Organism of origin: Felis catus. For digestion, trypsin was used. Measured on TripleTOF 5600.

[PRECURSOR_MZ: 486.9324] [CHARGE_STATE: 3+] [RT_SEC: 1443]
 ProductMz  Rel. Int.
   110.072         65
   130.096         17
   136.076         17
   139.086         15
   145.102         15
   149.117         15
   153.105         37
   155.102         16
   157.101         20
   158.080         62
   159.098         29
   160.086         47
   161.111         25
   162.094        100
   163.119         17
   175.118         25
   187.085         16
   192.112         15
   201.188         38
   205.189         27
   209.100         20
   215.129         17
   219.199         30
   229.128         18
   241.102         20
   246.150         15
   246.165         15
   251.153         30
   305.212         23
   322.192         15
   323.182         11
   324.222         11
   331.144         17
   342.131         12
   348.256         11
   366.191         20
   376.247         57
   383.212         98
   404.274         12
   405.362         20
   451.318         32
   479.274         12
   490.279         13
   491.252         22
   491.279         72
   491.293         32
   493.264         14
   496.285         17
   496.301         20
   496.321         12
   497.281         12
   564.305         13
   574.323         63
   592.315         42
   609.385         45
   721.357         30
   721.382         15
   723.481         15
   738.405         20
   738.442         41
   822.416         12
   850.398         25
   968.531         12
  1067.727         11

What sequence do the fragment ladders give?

The precursor ion at m/z 486.9324 carries charge 3+, so its neutral mass is 1457.775 Da.

Here is the y series, read from the C-terminus and starting from water plus a proton (19.018):
y1 175.118: +156.100 = R
y3 383.212: +208.094 = possibly A + H
y4 496.301: +113.089 = L/I
y5 609.385: +113.084 = L/I
y? 968.531: +359.146 = an unresolved gap
From the last y ion to the whole peptide (MH+): 490.25 = possibly A + D, or E + G, after taking off the terminal +304.21

b series from the N-terminal end, starting value H+ (1.007):
b1 376.247: +375.240 = A with the terminal +304.21
b2 491.279: +115.032 = D
b3 592.315: +101.036 = T
b4 721.357: +129.042 = E
b5 850.398: +129.041 = E

Putting the steps together: (+304.21)-ADTEELL[208.094 Da]R. This is not a full sequence. Mass does not tell L from I, so L stands for either.

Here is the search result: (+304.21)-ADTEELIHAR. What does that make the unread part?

HA accounts for the 208.094 gap (calc. 208.096).
Its calculated mass is 1457.778 Da, and the precursor gives 1457.775.

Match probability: 0.99
Fragment ions: y3 (383.212); b2 (491.279); imm H (110.072); b3-H2O (574.323); b1 (376.247); y5 (609.385); b3 (592.315); b4 (721.357); y1 (175.118); b5 (850.398); whole tag (305.212); y3-NH3 (366.191); y4 (496.301); y2-NH3 (229.128); y3²⁺ (192.112); y4-NH3 (479.274); a5 (822.416); y8 (968.531); a1 (348.256)